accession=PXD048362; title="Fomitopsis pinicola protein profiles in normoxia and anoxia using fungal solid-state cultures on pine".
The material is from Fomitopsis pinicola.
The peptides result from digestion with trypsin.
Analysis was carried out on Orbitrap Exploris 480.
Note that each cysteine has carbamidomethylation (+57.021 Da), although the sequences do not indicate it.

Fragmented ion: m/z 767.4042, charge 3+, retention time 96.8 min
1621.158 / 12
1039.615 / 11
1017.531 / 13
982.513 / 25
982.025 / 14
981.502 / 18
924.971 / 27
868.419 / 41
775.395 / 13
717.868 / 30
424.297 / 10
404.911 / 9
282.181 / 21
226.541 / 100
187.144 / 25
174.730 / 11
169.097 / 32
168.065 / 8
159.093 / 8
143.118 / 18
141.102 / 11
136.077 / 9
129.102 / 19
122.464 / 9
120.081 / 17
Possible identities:
1. GLPALIWDGSVLDADEGIRFR (good)
PTMs: none | Matched intensity: 38% | Cleavages seen: 5 of 20 | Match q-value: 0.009 | Protein: Citrate synthase (FOMPIDRAFT_1026469, S8DQV0) | Position in protein: 73-93 | Residues the ladder does not order: G1-A4, G9-R21
Marked peaks:
1621.158 / 12 unassigned
1039.615 / 11 unassigned
1017.531 / 13 unassigned
982.513 / 25 unassigned
982.025 / 14 unassigned
981.502 / 18 y17(2+)
924.971 / 27 y16(2+)
868.419 / 41 y15(2+)
775.395 / 13 y14(2+)
717.868 / 30 y13(2+)
424.297 / 10 unassigned
404.911 / 9 unassigned
282.181 / 21 LPA internal
226.541 / 100 unassigned
187.144 / 25 unassigned
174.730 / 11 unassigned
169.097 / 32 unassigned
168.065 / 8 unassigned
159.093 / 8 immonium W
143.118 / 18 a2
141.102 / 11 unassigned
136.077 / 9 unassigned
129.102 / 19 unassigned
122.464 / 9 unassigned
120.081 / 17 immonium F